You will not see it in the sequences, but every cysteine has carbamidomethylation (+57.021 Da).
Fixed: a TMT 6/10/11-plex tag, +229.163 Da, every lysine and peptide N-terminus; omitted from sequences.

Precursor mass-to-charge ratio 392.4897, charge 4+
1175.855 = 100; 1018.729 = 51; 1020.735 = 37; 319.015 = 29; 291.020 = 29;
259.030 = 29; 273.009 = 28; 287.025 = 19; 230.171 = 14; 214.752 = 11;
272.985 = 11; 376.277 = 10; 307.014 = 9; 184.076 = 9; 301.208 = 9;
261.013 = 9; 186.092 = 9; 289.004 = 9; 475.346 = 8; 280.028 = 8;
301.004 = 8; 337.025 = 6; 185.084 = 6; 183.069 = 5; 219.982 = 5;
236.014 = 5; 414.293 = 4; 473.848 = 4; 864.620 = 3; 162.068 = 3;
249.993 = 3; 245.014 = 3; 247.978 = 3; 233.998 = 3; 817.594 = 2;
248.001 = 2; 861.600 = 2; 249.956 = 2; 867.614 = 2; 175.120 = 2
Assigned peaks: tag ion (230.171), b1 (301.208), y1 (376.277), b2 (414.293), y2 (475.346)
Peptide: ALTQTGGPHVK (confidence 0.90)
Monoisotopic mass: 1565.9295 Da | Precursor mass error: +0.1 ppm | Intensity explained: 9% | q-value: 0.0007 | Source protein: Filamin-A (FLNA, P21333) | Protein's organism: Homo sapiens | Precursor neutral mass: 1565.930 Da | Order not shown by the fragments: T3-H9

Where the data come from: Material from Homo sapiens was analysed. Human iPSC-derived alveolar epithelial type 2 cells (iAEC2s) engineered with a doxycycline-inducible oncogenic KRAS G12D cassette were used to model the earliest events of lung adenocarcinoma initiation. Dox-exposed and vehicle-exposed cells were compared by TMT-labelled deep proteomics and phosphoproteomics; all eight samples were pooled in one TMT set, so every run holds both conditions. Sample conditions: strain: iPSC line with NKX2-1 GFP and SFTPC tdTomato reporters; material: iPSC-derived alveolar epithelial type 2 cells; genotype: doxycycline-inducible KRAS G12D in AAVS1; extract: whole proteome; tmt mix: doxycycline vs vehicle. The sample was digested using trypsin. Note that the instrument was Q Exactive HF-X. The peak lists were processed by MaxQuant, which moves fragments of known charge to their 1+ m/z.